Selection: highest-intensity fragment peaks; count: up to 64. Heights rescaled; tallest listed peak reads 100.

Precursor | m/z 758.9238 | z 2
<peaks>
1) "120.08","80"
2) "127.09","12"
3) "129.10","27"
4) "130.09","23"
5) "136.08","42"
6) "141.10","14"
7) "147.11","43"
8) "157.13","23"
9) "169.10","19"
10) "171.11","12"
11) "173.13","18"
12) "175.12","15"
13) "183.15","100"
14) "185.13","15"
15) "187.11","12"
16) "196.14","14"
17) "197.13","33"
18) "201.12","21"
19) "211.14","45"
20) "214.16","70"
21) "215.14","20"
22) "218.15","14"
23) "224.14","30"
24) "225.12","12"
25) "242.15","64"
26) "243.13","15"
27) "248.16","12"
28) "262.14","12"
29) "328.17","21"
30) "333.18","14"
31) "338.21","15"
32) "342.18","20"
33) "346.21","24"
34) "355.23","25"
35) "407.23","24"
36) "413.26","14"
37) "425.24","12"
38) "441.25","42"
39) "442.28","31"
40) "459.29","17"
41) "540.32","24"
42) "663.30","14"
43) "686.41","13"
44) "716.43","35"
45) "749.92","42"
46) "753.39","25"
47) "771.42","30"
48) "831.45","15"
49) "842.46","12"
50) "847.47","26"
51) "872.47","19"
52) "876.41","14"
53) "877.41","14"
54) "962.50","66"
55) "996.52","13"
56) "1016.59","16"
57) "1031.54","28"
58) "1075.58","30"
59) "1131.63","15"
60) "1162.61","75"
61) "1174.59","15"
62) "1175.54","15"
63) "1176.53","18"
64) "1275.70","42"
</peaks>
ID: QLISLDMGSLIAGAK
Estimated probability: 99%
Competing matches: n/a
Molecular formula: C66H117N17O21S | Precursor mass error: -0.0 ppm | Matched intensity: 44% | Bonds covered: 10 of 14 | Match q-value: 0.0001 | Protein match: Chaperone protein ClpB 1 (clpB1, P74459) | Protein positions: 238-252
Ion assignments: 1162.61 = y12, 214.16 = a2, 962.50 = y10, 242.15 = b2, 147.11 = y1, 1275.70 = y13, 749.92 = p-18(2+), 716.43 = y8, 1075.58 = y11, 224.14 = b2-18, 129.10 = y1-18, 847.47 = y9, 355.23 = b3, 346.21 = y4, 157.13 = internal-IA-28, 130.09 = y1-17, 201.12 = y2-17, 459.29 = y5, 338.21 = b3-17, 185.13 = internal-IA, 218.15 = y2, 225.12 = b2-17, 425.24 = b4-17

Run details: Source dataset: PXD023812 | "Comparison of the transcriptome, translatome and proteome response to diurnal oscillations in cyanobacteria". organism=Synechocystis sp. PCC 6803 substr. GT-I. Recorded for this sample: strain: PCC 6803 substrain GT-I; material: cells; medium: BG-11; setting: turbidostat photobioreactor, artificial day-night light regime, 7% CO2. The digestion used trypsin. The spectra come from Q Exactive HF, and fragmentation was by HCD.